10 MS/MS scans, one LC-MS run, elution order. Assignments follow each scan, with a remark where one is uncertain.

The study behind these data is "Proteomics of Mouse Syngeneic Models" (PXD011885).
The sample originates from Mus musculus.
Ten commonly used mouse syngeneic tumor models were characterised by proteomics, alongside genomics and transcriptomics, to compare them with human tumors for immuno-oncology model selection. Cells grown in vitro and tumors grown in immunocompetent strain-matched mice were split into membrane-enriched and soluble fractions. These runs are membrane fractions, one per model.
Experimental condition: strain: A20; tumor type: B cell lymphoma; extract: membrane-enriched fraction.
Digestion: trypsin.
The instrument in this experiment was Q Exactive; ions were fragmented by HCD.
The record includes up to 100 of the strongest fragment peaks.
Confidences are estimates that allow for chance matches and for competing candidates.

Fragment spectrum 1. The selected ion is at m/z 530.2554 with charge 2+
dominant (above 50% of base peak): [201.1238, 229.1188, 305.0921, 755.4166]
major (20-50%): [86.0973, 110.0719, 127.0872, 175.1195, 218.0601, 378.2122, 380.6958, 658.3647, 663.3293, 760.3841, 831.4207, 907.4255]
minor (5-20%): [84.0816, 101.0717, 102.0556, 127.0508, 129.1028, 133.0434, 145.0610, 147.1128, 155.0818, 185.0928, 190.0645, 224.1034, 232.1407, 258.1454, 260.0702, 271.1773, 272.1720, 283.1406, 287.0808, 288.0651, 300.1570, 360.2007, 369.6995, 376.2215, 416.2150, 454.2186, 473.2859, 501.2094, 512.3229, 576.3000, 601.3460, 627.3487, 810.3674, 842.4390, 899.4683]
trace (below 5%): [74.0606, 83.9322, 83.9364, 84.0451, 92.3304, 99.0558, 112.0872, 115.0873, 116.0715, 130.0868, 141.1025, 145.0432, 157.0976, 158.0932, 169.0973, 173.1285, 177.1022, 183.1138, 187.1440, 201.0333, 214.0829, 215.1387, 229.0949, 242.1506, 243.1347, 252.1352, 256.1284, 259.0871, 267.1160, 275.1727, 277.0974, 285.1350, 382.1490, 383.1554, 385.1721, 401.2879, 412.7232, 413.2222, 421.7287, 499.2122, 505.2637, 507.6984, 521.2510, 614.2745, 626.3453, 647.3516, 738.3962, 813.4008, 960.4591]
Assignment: C(+57.02)GSPGQLQGR
Posterior probability: 99%
Labelled peaks: 175.1195 = y1, 232.1407 = y2, 360.2007 = y3, 473.2859 = y4, 601.3460 = y5, 658.3647 = y6, 755.4166 = y7, 378.2122 = y7^2+, 421.7287 = y8^2+, 899.4683 = y9, 218.0601 = b2, 305.0921 = b3, 158.0932 = y1-NH3, 738.3962 = y7-NH3, 369.6995 = y7-NH3^2+, 412.7232 = y8-H2O^2+, 287.0808 = b3-H2O, 133.0434 = a1, 190.0645 = a2, 277.0974 = a3, 521.2510 = precursor-H2O^2+, 127.0508 = int. GS-H2O, 127.0872 = int. PG-CO, 145.0610 = int. GS, 155.0818 = int. PG, 157.0976 = int. SP-CO, 185.0928 = int. SP, 242.1506 = int. QL, 283.1406 = int. PGQ, 84.0451 = imm. Q-NH3, 86.0973 = imm. L/I, 101.0717 = imm. Q, 112.0872 = imm. R-NH3

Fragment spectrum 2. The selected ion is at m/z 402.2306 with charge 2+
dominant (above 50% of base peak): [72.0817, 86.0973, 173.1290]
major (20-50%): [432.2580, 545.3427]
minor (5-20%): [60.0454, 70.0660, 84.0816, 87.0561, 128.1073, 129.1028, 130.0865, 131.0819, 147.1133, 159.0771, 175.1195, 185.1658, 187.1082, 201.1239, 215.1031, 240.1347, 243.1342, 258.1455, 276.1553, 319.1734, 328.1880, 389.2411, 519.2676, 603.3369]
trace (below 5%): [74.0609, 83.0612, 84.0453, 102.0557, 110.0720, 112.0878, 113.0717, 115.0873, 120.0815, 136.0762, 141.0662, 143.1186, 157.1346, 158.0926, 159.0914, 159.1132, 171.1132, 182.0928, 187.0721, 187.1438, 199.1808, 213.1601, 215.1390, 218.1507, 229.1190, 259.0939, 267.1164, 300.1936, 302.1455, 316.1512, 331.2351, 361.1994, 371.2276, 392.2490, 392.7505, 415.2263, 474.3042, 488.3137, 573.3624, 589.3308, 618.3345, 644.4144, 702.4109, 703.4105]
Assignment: SIDVIEK
Posterior probability: 80%
Alternative assignments: SIDVLEK (confidence 15%)
Leucine and isoleucine cannot be told apart here.
Labelled peaks (top candidate): 147.1133 = y1, 276.1553 = y2, 389.2411 = y3, 488.3137 = y4, 603.3369 = y5, 201.1239 = b2, 316.1512 = b3, 129.1028 = y1-H2O, 130.0865 = y1-NH3, 258.1455 = y2-H2O, 371.2276 = y3-H2O, 60.0454 = a1, 173.1290 = a2, 185.1658 = int. VI-CO, 187.1082 = int. DV-CO, 213.1601 = int. VI, 215.1031 = int. DV, 215.1390 = int. IE-CO, 229.1190 = int. ID, 243.1342 = int. IE, 328.1880 = int. IDV, 72.0817 = imm. V, 84.0453 = imm. E-H2O, 84.0816 = imm. K-NH3, 86.0973 = imm. L/I, 102.0557 = imm. E

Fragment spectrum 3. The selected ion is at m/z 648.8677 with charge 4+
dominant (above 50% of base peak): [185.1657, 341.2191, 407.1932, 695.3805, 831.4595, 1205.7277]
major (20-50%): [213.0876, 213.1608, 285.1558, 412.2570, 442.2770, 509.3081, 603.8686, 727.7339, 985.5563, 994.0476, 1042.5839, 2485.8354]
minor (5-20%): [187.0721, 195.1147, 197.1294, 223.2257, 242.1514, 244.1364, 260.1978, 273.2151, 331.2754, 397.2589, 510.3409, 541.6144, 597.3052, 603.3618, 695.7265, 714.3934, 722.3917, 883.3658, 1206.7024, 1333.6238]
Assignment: VLQAPPPDIGNGEVPKELVELHLK
Posterior probability: 90%
Labelled peaks: 260.1978 = y2, 397.2589 = y3, 510.3409 = y4, 1205.7277 = y10, 603.3618 = y10^2+, 831.4595 = y15^2+, 994.0476 = y18^2+, 1042.5839 = y19^2+, 695.3805 = y19^3+, 727.7339 = y20^3+, 213.1608 = b2, 341.2191 = b3, 412.2570 = b4, 509.3081 = b5, 185.1657 = a2, 187.0721 = int. GE, 195.1147 = int. PP, 197.1294 = int. VP, 213.0876 = int. PD, 242.1514 = int. LQ, 285.1558 = int. IGN, 407.1932 = int. PPPD, 603.8686 = y10^2+ iso1

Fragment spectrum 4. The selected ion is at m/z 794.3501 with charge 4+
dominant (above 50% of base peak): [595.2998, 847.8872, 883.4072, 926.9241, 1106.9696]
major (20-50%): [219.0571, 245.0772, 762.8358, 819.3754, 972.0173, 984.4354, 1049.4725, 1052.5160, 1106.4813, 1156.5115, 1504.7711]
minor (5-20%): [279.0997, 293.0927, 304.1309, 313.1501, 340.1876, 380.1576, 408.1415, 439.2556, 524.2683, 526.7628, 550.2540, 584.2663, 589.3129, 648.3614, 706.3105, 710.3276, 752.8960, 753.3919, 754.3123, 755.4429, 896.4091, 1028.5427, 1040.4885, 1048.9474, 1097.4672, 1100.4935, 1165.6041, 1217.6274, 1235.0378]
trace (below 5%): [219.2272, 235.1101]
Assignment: AVYDEQGTVDEDSAGLNQDRDWDAYWR
Posterior probability: 99%
Labelled peaks: 524.2683 = y3, 595.2998 = y4, 710.3276 = y5, 896.4091 = y6, 584.2663 = y8^2+, 762.8358 = y11^2+, 819.3754 = y12^2+, 847.8872 = y13^2+, 883.4072 = y14^2+, 926.9241 = y15^2+, 984.4354 = y16^2+, 1048.9474 = y17^2+, 1106.4813 = y18^2+, 1235.0378 = y21^2+, 706.3105 = b6, 754.3123 = y11-NH3^2+, 1097.4672 = y18-H2O^2+, 235.1101 = int. AY, 245.0772 = int. DE, 279.0997 = int. YD, 408.1415 = int. YDE

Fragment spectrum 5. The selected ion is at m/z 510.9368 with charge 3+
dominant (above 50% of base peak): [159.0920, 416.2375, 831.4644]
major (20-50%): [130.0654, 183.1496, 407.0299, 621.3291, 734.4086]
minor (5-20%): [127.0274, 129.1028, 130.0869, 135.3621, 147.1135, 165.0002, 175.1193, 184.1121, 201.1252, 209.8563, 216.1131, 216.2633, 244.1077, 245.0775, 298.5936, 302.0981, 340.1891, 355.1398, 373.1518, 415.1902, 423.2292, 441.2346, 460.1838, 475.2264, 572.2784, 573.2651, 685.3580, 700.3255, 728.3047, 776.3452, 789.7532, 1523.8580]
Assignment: LDEGWVPLETMIK
Posterior probability: 90%
Labelled peaks: 147.1135 = y1, 621.3291 = y5, 734.4086 = y6, 831.4644 = y7, 416.2375 = y7^2+, 415.1902 = b4, 700.3255 = b6, 129.1028 = y1-H2O, 130.0869 = y1-NH3, 201.1252 = a2, 216.1131 = int. GW-CO, 244.1077 = int. GW, 245.0775 = int. DE, 302.0981 = int. DEG, 340.1891 = int. PLE, 355.1398 = int. EGW-H2O, 373.1518 = int. EGW, 441.2346 = int. PLET, 475.2264 = int. LETM, 572.2784 = int. PLETM, 685.3580 = int. PLETMI, 159.0920 = imm. W

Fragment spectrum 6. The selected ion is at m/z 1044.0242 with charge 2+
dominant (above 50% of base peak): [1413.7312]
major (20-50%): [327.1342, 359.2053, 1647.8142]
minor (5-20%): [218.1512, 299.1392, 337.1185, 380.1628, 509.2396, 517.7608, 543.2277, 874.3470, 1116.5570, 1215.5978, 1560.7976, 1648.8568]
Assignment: YYISFPTVLDITAEDPSR
Posterior probability: 90%
Labelled peaks: 359.2053 = y3, 1116.5570 = y10, 1215.5978 = y11, 1560.7976 = y14, 1647.8142 = y15, 327.1342 = b2, 1413.7312 = b12, 509.2396 = b4-H2O, 299.1392 = a2

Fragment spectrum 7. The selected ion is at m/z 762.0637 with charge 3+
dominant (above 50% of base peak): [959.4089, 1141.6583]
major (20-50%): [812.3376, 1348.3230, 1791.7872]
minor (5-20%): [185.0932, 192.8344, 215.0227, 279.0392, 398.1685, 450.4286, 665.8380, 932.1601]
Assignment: DC(+57.02)HNVSVFLAPSVLQLLEDK
Posterior probability: 60%
Labelled peaks: 1141.6583 = y10, 812.3376 = b7, 959.4089 = b8, 185.0932 = int. PS

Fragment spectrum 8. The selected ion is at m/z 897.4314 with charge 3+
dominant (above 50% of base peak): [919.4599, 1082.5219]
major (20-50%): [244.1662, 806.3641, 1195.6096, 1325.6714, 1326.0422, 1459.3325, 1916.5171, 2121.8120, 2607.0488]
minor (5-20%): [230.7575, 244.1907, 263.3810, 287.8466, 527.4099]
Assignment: LC(+57.02)DSLTSFSQNLELYLDTTNMPK
Posterior probability: 60%
Labelled peaks: 244.1662 = y2, 806.3641 = y7, 919.4599 = y8, 1082.5219 = y9, 1195.6096 = y10

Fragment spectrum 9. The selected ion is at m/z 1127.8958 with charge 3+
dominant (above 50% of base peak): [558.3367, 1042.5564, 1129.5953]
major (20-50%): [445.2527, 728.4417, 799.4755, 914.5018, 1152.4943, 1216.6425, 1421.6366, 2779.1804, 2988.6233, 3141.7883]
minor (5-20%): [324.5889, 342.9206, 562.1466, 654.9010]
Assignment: C(+57.02)LFGSQIC(+57.02)GEPAVLLYDELSSGADAAVIQAAR
Posterior probability: 90%
Labelled peaks: 445.2527 = y4, 558.3367 = y5, 728.4417 = y7, 799.4755 = y8, 914.5018 = y9, 1042.5564 = y11, 1129.5953 = y12, 1216.6425 = y13, 1152.4943 = b10

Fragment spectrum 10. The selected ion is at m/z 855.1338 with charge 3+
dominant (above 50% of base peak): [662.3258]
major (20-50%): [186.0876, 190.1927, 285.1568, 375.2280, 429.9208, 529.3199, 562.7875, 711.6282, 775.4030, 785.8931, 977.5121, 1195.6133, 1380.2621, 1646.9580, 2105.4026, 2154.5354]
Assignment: GQVIGFISQEPVLFATTIMENIR
Posterior probability: 90%
Labelled peaks: 662.3258 = y5, 775.4030 = y6, 977.5121 = y8, 1195.6133 = y10, 186.0876 = b2, 285.1568 = b3